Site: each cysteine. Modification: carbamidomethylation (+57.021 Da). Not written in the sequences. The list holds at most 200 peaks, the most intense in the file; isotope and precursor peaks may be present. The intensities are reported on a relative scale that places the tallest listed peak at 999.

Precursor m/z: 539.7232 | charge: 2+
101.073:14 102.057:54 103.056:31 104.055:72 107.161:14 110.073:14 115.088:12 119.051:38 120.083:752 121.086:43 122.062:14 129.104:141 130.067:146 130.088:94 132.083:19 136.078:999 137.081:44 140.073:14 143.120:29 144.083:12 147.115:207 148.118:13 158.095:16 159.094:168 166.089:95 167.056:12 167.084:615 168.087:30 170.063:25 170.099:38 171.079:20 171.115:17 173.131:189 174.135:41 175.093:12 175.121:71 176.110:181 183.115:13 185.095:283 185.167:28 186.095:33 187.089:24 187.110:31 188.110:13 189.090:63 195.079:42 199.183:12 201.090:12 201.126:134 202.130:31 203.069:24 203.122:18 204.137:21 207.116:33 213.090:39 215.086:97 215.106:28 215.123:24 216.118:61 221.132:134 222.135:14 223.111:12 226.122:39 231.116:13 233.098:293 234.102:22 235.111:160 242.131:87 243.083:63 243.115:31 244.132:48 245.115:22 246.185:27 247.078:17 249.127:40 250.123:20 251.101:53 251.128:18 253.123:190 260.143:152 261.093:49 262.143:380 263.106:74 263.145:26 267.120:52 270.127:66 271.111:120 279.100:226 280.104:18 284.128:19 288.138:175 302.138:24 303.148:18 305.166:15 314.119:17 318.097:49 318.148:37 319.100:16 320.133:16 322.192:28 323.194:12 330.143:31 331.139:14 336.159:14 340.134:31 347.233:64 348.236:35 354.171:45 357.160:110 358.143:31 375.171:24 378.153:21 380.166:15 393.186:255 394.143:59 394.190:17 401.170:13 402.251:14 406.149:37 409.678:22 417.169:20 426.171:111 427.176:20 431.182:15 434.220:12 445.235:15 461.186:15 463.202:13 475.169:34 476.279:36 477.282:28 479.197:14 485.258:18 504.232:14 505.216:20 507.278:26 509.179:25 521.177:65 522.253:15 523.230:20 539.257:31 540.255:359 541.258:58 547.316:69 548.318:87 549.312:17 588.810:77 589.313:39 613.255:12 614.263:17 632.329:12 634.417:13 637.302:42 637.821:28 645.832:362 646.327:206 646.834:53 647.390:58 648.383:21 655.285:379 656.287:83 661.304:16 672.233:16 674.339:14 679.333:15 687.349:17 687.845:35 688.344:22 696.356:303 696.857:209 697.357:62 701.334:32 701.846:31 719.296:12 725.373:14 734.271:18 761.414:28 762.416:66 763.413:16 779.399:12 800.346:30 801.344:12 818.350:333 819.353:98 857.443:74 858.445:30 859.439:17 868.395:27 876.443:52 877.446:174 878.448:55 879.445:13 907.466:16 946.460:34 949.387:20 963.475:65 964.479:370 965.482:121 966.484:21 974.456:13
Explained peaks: 147.115 y1 +K, 262.143 y2 +D, 393.186 y3 +M, 655.285 y5 +DF, 818.350 y6 +Y, 409.678 y6²⁺, 949.387 y7 +M, 261.093 b2 +EM, 129.104 y1-H2O, 130.088 y1-NH3, 244.132 y2-H2O, 245.115 y2-NH3, 375.171 y3-H2O, 523.230 y4-NH3, 800.346 y6-H2O, 243.083 b2-H2O, 406.149 b3-H2O, 521.177 b4-H2O, 102.057 a1, 233.098 a2, 426.171 internal-YDF, 509.179 internal-DFMD, 104.055 M immonium, 120.083 F immonium, 136.078 Y immonium, 121.086 F immonium isotope, 137.081 Y immonium isotope, 148.118 y1 isotope, 234.102 a2 isotope, 263.145 y2 isotope, 394.190 y3 isotope, 427.176 internal-YDF isotope, 656.287 y5 isotope, 801.344 y6-H2O isotope, 819.353 y6 isotope
Peptide call: EMYDFMDK (95%)
Mods: none | Chemical formula: C47H67N9O16S2 | Backbone bonds with an ion: 6 of 7 | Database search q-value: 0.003 | Neutral mass: 1077.432 Da | Residues the ladder does not order: D4-F5

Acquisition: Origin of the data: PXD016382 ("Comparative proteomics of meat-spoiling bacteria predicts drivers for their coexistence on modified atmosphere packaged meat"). Experimental condition: material: bacterial cells; medium: meat simulation medium; time: exponential growth phase. The protein sample was treated with trypsin for digestion. Fragmentation: HCD; instrument: Q Exactive HF-X.